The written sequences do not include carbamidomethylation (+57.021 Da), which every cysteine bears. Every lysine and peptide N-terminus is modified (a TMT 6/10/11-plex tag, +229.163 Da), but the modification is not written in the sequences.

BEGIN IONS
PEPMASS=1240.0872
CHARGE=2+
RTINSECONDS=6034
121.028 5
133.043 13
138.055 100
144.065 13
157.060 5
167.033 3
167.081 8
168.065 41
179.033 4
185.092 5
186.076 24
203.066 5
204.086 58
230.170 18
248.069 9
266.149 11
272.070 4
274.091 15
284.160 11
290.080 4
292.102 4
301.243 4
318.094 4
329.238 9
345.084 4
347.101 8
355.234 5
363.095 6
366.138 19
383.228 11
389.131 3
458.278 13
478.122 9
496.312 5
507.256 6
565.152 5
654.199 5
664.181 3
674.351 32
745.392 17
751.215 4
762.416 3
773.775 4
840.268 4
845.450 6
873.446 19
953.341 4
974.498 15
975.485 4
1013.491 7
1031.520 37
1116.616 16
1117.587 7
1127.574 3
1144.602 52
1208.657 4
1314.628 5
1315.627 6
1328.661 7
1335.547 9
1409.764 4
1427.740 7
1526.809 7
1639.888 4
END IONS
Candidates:
1) VETDAQTGLPSVVLGECSDDSA (confidence 99%)
PTMs: only the fixed ones | Error: -1.5 ppm | Share of listed intensity explained: 48% | Cleavages seen: 13 of 21 | Observed mass: 2478.160 Da | Termini: one end was not made by the enzyme | Residues whose order the peaks leave open: T3-D4, P10-S11, G15-E16, C17-A22
Fragment annotation:
654.199  y6
840.268  y8
953.341  y9
1335.547  y13
329.238  b1
458.278  b2
674.351  b4
745.392  b5
873.446  b6
974.498  b7
1031.520  b8
1144.602  b9
1328.661  b11
1427.740  b12
1526.809  b13
1639.888  b14
389.131  y4-H2O
1013.491  b8-H2O
1127.574  b9-NH3
1409.764  b12-H2O
301.243  a1
845.450  a6
266.149  internal PSV-H2O
284.160  internal PSV
318.094  internal SDD
345.084  internal CSD-H2O
347.101  internal GEC
363.095  internal CSD
383.228  internal PSVV
478.122  internal CSDD
496.312  internal PSVVL
133.043  imm(C(cam))
230.170  intact tag

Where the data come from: This one is from Equus caballus. The study asks how the salivary proteome of horses changes with acute abdominal disease, to find possible biomarkers. Saliva from diseased horses and healthy horses was labelled with TMT 6-plex and run in multiplexed sets, each containing a pooled internal standard. Experimental condition: material: saliva; mixed conditions: acute abdominal disease and healthy horses with pooled internal standard. Enzymatic digestion was performed using trypsin. Instrument for these spectra: Q Exactive Plus.